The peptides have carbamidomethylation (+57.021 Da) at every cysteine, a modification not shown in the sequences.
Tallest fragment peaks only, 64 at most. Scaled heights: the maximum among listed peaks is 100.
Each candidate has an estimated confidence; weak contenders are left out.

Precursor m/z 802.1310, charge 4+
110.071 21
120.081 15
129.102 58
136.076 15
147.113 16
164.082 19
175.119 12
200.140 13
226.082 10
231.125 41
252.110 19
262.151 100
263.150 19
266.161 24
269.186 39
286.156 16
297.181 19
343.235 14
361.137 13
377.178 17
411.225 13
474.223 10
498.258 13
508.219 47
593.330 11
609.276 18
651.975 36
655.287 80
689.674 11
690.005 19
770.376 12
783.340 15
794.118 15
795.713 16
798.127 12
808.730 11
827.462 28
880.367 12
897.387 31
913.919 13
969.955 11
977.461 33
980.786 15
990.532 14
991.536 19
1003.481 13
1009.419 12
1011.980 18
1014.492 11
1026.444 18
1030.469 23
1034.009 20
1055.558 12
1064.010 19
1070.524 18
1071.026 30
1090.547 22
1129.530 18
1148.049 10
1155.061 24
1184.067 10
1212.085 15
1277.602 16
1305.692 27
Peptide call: KHNLCGESEKEQIREDILENQFMDSR - confident
Mods: only the fixed ones
Molecular formula: C132H213N41O48S2
Theoretical neutral mass: 3204.4928 Da
Precursor mass error: +0.6 ppm
Protein's organism: Homo sapiens
Neutral mass: 3204.495 Da
Annotation:
m/z 110.071: imm. H
m/z 120.081: imm. F
m/z 175.119: y1
m/z 252.110: internal-HN
m/z 262.151: y2
m/z 266.161: b2
m/z 377.178: y3
m/z 474.223: internal-ESEK
m/z 508.219: y4
m/z 651.975: b16(3+)
m/z 655.287: y5
m/z 689.674: b17(3+)
m/z 690.005: b17(3+) iso1
m/z 770.376: b19(3+)
m/z 783.340: y6
m/z 880.367: y7-NH3
m/z 897.387: y7
m/z 977.461: b16(2+)
m/z 980.786: y24(3+)
m/z 1003.481: y16-NH3(2+)
m/z 1009.419: y8-NH3
m/z 1011.980: y16(2+)
m/z 1026.444: y8
m/z 1034.009: b17(2+)
m/z 1090.547: b18(2+)
m/z 1155.061: b19(2+)
m/z 1184.067: y19(2+)
m/z 1212.085: b20(2+)

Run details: Sample: Homo sapiens. Experimental condition: clinical group: histologically normal; time: adult; material: prostate; extract: SDS-PAGE gel protein fractionation; method: gel fractionation, LTQ Orbitrap Elite; fraction: 19. The protease here was trypsin. Fragmentation mode: HCD.